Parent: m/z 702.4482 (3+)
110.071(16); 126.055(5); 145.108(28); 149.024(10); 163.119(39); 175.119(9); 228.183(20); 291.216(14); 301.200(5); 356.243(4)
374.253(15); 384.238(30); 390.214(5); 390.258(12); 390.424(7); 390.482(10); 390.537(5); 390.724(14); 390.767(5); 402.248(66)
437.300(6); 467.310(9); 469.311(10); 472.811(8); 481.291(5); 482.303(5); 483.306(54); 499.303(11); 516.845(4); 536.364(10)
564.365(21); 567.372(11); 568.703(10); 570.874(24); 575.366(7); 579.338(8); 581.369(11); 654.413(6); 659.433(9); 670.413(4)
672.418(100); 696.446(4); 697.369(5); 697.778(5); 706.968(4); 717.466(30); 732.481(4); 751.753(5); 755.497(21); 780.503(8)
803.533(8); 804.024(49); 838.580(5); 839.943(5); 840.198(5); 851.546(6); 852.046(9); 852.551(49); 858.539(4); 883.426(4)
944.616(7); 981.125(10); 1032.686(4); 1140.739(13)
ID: (+42.01)-SK(+144.10)PPPK(+144.10)PVK(+144.10)PGQVK(+144.10) (99%)
Modified residues: acetylation on the N-terminus, an iTRAQ 4-plex tag on K2, an iTRAQ 4-plex tag on K6, an iTRAQ 4-plex tag on K9 and an iTRAQ 4-plex tag on K14 | Calculated monoisotopic mass: 2104.3220 Da | Explained intensity: 66% | Cleavages seen: 11 of 13 | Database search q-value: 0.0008 | From protein: Osteoclast-stimulating factor 1 (OSTF1, Q92882) | Protein positions: 2-15 | Species: Homo sapiens | Observed mass: 2104.323 Da | Order not fixed by the main ion series: P7-V8, G11-Q12
Fragment annotation: cleaved tag (145.108); y1 (291.216); a2 (374.253); b2-H2O (384.238); b2 (402.248); int(K(+144.10)PP) (467.310); y6++ (472.811); b3-H2O (481.291); b6++ (483.306); b3 (499.303); int(K(+144.10)PPP) (564.365); y12+++ (568.703); y8++ (570.874); y4 (575.366); b8++ (581.369); y13+++ (659.433); y5 (672.418); parent-H2O+++ (696.446); y9++ (706.968); b9++ (717.466); y10++ (755.497); y11++ (804.024); int(PK(+144.10)PVK(+144.10)) (838.580); y12++ (852.551); b12++ (858.539); y6 (944.616); y8 (1140.739)

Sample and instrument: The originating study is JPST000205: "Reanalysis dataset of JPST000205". Sample source (organism): Homo sapiens. Experimental condition: strain: HCT116; material: cells; health: colorectal cancer; itraq mix: metastatic clone (116, 117) vs non-metastatic parent clone (114, 115). The protease used was trypsin. Mass spectrometer used: LTQ Orbitrap Velos.